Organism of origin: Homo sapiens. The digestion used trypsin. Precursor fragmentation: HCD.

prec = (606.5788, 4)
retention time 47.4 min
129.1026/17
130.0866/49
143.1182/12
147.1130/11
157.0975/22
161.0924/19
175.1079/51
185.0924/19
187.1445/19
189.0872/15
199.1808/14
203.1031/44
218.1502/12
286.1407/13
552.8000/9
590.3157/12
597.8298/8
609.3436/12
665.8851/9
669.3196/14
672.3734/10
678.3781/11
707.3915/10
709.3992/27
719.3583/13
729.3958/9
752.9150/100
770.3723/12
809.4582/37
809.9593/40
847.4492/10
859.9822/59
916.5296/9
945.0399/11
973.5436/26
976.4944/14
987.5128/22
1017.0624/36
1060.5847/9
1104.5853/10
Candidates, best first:
- TTTSSGGLTISSLLKEKEGSEVAK	0.99
PTMs: none
Formula: C102H179N27O40
Monoisotopic mass: 2422.2803 Da
Precursor error: +2.4 ppm
Backbone bonds with an ion: 19 of 23
Protein's organism: Homo sapiens
Observed mass: 2422.286 Da
Residues whose order the peaks leave open: G19-V22
Fragment annotation:
y1: 147.1130
y2: 218.1502
y6: 590.3157
y7: 719.3583
y8: 847.4492
y9: 976.4944
y10: 1104.5853
y10²⁺: 552.8000
y11²⁺: 609.3436
y12²⁺: 665.8851
y13²⁺: 709.3992
y14²⁺: 752.9150
y15²⁺: 809.4582
y16²⁺: 859.9822
y17²⁺: 916.5296
y18²⁺: 945.0399
y19²⁺: 973.5436
y20²⁺: 1017.0624
y20³⁺: 678.3781
y21²⁺: 1060.5847
y21³⁺: 707.3915
b2: 203.1031
y1-H2O: 129.1026
y1-NH3: 130.0866
b2-H2O: 185.0924
b3-H2O: 286.1407
a2: 175.1079
internal TS-CO: 161.0924
internal TS: 189.0872
y15²⁺+i: 809.9593